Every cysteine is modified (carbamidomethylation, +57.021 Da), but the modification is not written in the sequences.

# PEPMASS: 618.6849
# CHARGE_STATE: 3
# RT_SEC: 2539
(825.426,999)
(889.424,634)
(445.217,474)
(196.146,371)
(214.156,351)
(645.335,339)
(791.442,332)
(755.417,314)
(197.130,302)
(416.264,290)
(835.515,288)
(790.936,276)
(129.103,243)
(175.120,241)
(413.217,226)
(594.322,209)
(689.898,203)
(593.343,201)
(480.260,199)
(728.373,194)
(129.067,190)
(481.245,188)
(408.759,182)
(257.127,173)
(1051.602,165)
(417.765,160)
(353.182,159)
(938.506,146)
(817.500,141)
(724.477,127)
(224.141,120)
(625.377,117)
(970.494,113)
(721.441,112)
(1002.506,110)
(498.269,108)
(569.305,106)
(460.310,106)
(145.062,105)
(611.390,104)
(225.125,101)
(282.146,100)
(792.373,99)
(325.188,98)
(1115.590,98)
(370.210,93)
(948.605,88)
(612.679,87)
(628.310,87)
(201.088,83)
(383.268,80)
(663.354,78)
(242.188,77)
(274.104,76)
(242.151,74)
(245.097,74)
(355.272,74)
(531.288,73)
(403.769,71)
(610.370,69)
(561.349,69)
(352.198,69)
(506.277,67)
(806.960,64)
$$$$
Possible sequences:
1. QIGAQLKLLPM[+15.9949]NDQIR: high, 99%
Modified residues: oxidation on M11 | Molecular formula: C80H140N24O24S | Calculated mass: 1853.0193 Da | Mass error: +7.3 ppm | Intensity explained: 63% | Cleavages seen: 11 of 15 | Taxon: Homo sapiens | Residues the ladder does not order: Q1-I2, G3-A4, L6-K7, Q14-I15
Ion assignments:
175.120  y1
416.264  y3
531.288  y4
645.335  y5
792.373  y6
889.424  y7
445.217  y7^2+
1002.506  y8
1115.590  y9
242.151  b2
370.210  b4
498.269  b5
628.310  y5-NH3
728.373  y6-CH4SO
825.426  y7-CH4SO
413.217  y7-CH4SO^2+
938.506  y8-CH4SO
224.141  b2-H2O
225.125  b2-NH3
282.146  b3-NH3
352.198  b4-H2O
353.182  b4-NH3
480.260  b5-H2O
481.245  b5-NH3
593.343  b6-H2O
594.322  b6-NH3
721.441  b7-H2O
835.515  b8-NH3
417.765  b8-H2O^2+
214.156  a2
612.679  parent-H2O^3+
129.067  internal-GA
242.188  internal-LK
245.097  internal-PM[+15.9949]
257.127  internal-GAQ
355.272  internal-LKL

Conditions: Sample source (organism): Homo sapiens. Proteins were cut into peptides with trypsin. MS2 fragmentation method: HCD.